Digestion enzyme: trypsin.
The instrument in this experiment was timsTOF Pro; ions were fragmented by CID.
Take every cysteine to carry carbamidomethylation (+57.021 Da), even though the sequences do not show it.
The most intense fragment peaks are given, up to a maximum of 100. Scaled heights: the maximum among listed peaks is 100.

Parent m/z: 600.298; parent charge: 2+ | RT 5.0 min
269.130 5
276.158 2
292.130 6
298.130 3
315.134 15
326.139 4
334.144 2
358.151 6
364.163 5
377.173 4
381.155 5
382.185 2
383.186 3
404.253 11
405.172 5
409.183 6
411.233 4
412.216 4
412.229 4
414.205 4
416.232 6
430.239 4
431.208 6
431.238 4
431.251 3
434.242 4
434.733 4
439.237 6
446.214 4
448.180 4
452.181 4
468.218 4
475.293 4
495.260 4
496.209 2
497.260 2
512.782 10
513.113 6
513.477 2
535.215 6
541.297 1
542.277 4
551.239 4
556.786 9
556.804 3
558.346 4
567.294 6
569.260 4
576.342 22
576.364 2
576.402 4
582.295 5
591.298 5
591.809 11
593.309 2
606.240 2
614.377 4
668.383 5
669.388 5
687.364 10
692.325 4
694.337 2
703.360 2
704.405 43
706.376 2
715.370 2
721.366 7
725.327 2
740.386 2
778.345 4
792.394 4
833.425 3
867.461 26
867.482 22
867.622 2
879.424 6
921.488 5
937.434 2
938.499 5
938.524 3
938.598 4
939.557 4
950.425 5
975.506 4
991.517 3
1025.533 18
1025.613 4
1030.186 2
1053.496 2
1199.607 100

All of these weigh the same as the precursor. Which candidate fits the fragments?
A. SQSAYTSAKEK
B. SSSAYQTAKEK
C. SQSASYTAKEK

Answer: B
Matching b and y ions: 5 for A, 11 for B and 6 for C.

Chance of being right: 99%
Peak annotations:
m/z 276.16: y2
m/z 404.25: y3
m/z 475.29: y4
m/z 576.34: y5
m/z 704.41: y6
m/z 867.46: y7
m/z 434.24: y7(2+)
m/z 938.50: y8
m/z 1025.53: y9
m/z 556.79: y10(2+)
m/z 496.21: b5
m/z 725.33: b7
m/z 1053.50: b10
m/z 687.36: y6-17
m/z 921.49: y8-17
m/z 315.13: b4-18
m/z 778.35: b8-18
m/z 591.30: parent-18(2+)
m/z 1199.61: parent